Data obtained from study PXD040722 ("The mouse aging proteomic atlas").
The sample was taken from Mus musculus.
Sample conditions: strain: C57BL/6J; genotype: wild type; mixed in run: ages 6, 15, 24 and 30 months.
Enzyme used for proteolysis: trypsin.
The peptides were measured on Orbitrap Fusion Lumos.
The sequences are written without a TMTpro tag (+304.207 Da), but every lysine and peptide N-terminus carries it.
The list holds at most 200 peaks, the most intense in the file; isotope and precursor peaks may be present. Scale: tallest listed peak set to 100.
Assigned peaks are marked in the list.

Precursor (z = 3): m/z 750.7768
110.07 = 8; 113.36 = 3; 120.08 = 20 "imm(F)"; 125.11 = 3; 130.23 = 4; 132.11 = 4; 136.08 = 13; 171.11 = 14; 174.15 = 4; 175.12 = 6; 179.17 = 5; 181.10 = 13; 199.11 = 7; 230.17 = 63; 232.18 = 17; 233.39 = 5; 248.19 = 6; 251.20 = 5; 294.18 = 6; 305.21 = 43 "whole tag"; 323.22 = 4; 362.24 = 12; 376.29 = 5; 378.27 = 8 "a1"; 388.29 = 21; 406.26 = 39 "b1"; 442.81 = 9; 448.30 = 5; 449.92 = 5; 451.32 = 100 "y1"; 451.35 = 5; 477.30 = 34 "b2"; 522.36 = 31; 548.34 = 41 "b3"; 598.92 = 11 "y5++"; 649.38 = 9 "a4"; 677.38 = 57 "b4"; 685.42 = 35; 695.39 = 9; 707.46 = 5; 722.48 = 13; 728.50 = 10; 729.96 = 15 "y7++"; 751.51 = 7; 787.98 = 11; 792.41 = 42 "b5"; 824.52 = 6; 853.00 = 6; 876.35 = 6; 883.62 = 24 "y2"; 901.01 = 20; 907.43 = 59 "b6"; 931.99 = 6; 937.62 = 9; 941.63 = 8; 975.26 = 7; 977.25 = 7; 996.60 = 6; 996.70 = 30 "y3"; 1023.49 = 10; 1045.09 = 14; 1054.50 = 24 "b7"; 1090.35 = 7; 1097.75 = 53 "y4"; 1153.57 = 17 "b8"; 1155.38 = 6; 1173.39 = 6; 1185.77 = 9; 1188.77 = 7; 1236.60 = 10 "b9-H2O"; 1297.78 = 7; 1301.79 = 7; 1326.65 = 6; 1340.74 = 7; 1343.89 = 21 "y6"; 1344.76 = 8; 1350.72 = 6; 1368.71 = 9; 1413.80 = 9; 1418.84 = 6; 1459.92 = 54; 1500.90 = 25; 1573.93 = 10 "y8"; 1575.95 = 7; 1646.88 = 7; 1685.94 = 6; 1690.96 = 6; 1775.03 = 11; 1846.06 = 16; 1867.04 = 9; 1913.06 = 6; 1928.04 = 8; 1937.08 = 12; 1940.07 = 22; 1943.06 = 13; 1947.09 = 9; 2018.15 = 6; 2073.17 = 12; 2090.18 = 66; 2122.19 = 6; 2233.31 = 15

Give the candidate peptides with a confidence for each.
TAAEN[+0.9840]DFVTLKK - 99%

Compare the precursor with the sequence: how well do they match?
Calculation gives m/z 750.7769, hence an error of -0.1 ppm.

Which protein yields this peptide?
Keratin, type II cytoskeletal 2 epidermal (KRT2, P35908, Homo sapiens), residues 276 to 287.

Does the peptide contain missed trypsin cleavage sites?
The enzyme failed to cut after K11, giving a count of 1.